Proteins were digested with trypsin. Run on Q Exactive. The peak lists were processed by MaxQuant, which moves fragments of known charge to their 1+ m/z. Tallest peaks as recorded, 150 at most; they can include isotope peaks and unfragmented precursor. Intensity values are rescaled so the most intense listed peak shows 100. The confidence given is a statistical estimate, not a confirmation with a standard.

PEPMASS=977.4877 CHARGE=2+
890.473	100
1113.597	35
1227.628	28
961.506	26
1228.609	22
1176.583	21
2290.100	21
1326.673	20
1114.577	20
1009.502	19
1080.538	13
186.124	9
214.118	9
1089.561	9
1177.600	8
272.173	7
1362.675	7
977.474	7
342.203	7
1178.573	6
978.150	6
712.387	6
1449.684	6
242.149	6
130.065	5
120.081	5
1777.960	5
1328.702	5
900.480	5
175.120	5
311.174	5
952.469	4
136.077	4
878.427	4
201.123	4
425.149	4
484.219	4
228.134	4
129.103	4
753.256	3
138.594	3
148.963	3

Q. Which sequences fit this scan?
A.
1. IDLYSWSQAPGSIYTPR 99%

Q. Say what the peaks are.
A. 175.120 is y1; 272.173 is y2; 890.473 is y8; 961.506 is y9; 1089.561 is y10; 1176.583 is y11; 1362.675 is y12; 1449.684 is y13; 342.203 is b3; 201.123 is a2; 136.077 is immonium Y

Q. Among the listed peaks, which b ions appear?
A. b3.

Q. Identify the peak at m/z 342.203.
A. The peak at m/z 342.203 comes from b3, that is, the first 3 residues (IDL), charge 1+.

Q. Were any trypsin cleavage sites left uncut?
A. Zero.